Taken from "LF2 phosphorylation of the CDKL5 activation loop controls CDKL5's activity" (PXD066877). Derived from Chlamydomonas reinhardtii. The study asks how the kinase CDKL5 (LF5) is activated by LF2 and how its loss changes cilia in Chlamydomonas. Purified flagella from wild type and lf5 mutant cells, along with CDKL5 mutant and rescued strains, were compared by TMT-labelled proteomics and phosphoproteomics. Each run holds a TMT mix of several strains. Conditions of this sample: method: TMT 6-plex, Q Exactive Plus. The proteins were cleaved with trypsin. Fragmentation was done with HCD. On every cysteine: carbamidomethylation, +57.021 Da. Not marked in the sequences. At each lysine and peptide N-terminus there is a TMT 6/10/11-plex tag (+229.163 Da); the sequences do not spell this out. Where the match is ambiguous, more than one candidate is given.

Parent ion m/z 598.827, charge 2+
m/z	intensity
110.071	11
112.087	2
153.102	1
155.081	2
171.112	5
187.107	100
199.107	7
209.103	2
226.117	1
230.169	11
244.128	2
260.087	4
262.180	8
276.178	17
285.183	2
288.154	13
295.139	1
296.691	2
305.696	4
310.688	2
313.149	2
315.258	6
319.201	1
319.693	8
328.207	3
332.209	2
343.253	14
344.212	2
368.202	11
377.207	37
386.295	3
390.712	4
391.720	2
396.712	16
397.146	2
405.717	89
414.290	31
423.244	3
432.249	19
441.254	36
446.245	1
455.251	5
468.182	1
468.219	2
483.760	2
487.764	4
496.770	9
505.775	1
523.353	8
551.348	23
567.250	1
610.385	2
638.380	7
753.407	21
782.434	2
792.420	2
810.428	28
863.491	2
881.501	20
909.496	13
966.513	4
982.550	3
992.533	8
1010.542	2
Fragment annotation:
y2 +PA: 187.107
y3 +T: 288.154
b1 +I: 343.253
b2 +A: 414.290
b3 +H: 551.348
b4 +S: 638.380
b5 +D: 753.407
b5^2: 377.207
b6 +G: 810.428
b6^2: 405.717
b7 +V: 909.496
b7^2: 455.251
b8 +T: 1010.542
b8^2: 505.775
b5-H2O^2: 368.202
b6-H2O: 792.420
b6-H2O^2: 396.712
b7-H2O^2: 446.245
b8-H2O: 992.533
b8-H2O^2: 496.770
a1: 315.258
a2: 386.295
a3: 523.353
a4: 610.385
a6: 782.434
a7: 881.501
a8: 982.550
int. TP-CO: 171.112
int. TP: 199.107
int. AH: 209.103
int. SDG: 260.087
int. HSDG: 397.146
immonium H: 110.071
cleaved tag: 230.169
Candidate: IAHSDGVTPA - 0.99
Modified residues: only the fixed ones
Backbone bonds with an ion: 8 of 9
Protein match: Uncharacterized protein (CHLRE_14g613600v5, A0A2K3CXG4)
Protein positions: 139-148
Protein's organism: Chlamydomonas reinhardtii
Observed mass: 1195.639 Da